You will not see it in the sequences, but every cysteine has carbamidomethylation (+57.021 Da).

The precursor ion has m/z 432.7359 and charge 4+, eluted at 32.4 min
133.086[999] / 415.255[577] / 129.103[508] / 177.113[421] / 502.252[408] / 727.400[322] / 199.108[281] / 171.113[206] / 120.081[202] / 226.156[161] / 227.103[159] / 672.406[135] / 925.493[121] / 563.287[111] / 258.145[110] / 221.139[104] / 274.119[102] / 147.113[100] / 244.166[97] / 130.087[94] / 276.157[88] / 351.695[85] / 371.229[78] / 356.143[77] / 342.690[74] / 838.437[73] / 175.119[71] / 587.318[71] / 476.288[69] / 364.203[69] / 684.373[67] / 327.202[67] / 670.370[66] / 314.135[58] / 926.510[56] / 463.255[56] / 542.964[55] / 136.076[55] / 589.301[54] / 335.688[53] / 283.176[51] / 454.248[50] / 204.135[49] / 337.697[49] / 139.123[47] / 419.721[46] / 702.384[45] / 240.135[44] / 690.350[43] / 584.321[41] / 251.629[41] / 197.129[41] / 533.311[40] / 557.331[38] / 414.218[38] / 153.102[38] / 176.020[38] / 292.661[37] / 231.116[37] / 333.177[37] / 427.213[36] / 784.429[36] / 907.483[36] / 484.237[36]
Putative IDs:
- TPESFKLPTPKPEEK	99%
Mods: none | Chemical formula: C79H126N18O25 | Calculated mass: 1726.9142 Da | Precursor error: +0.2 ppm | Matched intensity: 42% | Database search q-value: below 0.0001 | Protein: NADH:ubiquinone oxidoreductase 30kDa subunit domain-containing protein (FUG_LOCUS306178, A0A2H3H451) | Organism: Gibberella zeae | Stretches of unproven order: E3-K6, P8-T9, P10-K11, P12-E13
Fragment matches:
immonium F 120.081
y1-H2O 129.103
y1-NH3 130.087
y1 147.113
a2 171.113
b2 199.108
y4++ 251.629
y2-H2O 258.145
y2 276.157
internal PES 314.135
internal TPK 327.202
internal PEE 356.143
y6++ 364.203
y8-H2O++ 454.248
y8++ 463.255
internal SFKL 476.288
y4-H2O 484.237
y4 502.252
y14+++ 542.964
internal PESFK 589.301
b6 690.350
internal PESFKL 702.384
y6 727.400
y8-H2O 907.483
y8 925.493

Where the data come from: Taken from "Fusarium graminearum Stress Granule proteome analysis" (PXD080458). Organism: Fusarium graminearum. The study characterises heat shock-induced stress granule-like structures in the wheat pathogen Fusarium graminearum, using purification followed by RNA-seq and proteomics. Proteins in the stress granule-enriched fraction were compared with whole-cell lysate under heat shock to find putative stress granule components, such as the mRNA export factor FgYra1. Experimental condition: extract: stress granule-enriched fraction. Proteolytic enzyme: trypsin. The spectra were recorded on Q Exactive.